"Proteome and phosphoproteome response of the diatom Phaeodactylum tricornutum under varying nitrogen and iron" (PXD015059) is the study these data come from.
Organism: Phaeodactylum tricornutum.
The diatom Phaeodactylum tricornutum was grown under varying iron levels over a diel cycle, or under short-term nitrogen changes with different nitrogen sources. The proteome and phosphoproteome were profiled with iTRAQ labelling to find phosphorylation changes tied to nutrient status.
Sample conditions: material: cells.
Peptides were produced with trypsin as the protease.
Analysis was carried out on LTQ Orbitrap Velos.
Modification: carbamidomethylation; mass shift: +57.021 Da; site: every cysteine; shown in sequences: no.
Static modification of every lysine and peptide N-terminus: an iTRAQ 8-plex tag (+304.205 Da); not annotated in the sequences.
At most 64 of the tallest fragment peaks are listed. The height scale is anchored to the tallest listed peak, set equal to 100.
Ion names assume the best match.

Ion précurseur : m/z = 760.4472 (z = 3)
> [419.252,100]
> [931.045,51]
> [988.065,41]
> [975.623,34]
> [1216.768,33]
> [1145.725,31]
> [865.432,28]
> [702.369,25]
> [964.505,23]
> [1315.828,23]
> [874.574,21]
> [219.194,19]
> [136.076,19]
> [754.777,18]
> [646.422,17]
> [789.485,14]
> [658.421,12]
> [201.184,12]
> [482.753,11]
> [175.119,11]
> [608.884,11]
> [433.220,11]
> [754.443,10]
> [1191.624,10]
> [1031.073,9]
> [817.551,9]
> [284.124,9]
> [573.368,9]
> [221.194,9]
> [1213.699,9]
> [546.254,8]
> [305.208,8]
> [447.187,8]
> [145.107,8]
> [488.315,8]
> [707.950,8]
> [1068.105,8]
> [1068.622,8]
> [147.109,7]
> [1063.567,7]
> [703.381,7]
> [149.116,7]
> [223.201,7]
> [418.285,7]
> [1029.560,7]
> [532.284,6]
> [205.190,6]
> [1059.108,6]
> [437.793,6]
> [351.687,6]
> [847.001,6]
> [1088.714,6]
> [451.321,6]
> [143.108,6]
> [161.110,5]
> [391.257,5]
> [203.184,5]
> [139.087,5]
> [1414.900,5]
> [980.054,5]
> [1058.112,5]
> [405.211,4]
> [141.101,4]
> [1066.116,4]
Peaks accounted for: 175.119 is y1 +R; 817.551 is y4 +PLK; 874.574 is y5 +G; 437.793 is y5++; 975.623 is y6 +T; 488.315 is y6++; 1088.714 is y7 +I; 1145.725 is y8 +G; 573.368 is y8++; 1216.768 is y9 +A; 608.884 is y9++; 1315.828 is y10 +V; 658.421 is y10++; 1414.900 is y11 +V; 707.950 is y11++; 789.485 is y12++ +Y; 847.001 is y13++ +D; 931.045 is y15++ +PA; 419.252 is b1 +N; 702.369 is b4 +PAD; 865.432 is b5 +Y; 964.505 is b6 +V; 1063.567 is b7 +V; 1191.624 is b9 +AG; 391.257 is a1; 754.443 is parent-H2O+++; 754.777 is parent-NH3+++; 284.124 is internal PAD; 447.187 is internal PADY; 546.254 is internal PADYV; 136.076 is Imm-Y
Sequence: NPADYVVAGITGPLKR
P(correct): 0.99
Modified residues: only the fixed ones; Elemental formula: C89[13C]14H171N27[15N]2O28; Monoisotopic mass: 2278.3259 Da; Mass error: -2.7 ppm; Share of listed intensity explained: 67%; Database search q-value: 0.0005; Protein: isoleucine--tRNA ligase (PTTT1_LOCUS22731, A0A8J9X4S7); Protein positions: 848-863